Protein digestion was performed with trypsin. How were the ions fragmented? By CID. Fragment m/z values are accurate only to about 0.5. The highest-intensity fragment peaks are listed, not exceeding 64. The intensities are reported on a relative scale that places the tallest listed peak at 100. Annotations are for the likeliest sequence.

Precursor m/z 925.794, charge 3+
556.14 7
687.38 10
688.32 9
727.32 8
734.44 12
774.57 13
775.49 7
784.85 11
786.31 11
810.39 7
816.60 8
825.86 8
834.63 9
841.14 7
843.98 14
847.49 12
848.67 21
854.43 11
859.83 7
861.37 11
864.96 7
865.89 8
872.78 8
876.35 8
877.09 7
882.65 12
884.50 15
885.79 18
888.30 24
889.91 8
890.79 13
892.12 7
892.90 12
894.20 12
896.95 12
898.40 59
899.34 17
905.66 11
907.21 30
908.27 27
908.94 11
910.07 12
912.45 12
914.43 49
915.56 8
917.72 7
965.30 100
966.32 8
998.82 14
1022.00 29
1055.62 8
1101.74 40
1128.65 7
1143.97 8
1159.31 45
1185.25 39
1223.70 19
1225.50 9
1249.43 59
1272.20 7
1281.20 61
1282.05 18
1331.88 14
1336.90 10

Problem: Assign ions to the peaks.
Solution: 556.14 b5-H2O, 687.38 y5, 727.32 y12²⁺, 734.44 b6, 784.85 y13²⁺, 786.31 y6, 834.63 y14²⁺, 847.49 b7, 888.30 y22³⁺, 914.43 y15²⁺, 965.30 y16²⁺, 1022.00 y17²⁺, 1101.74 y18²⁺, 1159.31 y19²⁺, 1223.70 y20²⁺, 1272.20 y21-H2O²⁺, 1281.20 y21²⁺, 1331.88 y22²⁺

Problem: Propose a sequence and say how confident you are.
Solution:
1. LTDEDC[Carbamidomethyl]LTC[Carbamidomethyl]VDLLQSLLVDHLFR	99%

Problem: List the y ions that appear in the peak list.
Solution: y5, y6, y12, y13, y14, y15, y16, y17, y18, y19, y20, y21 and y22.

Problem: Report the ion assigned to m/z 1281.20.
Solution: The ion y21²⁺ gives the peak at m/z 1281.20; it corresponds to the last 21 residues (DEDCLTCVDLLQSLLVDHLFR), charge 2+.

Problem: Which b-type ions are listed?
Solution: b6 and b7.

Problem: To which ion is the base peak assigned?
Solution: You are looking at y16²⁺ at m/z 965.30, which corresponds to the last 16 residues (TCVDLLQSLLVDHLFR), charge 2+.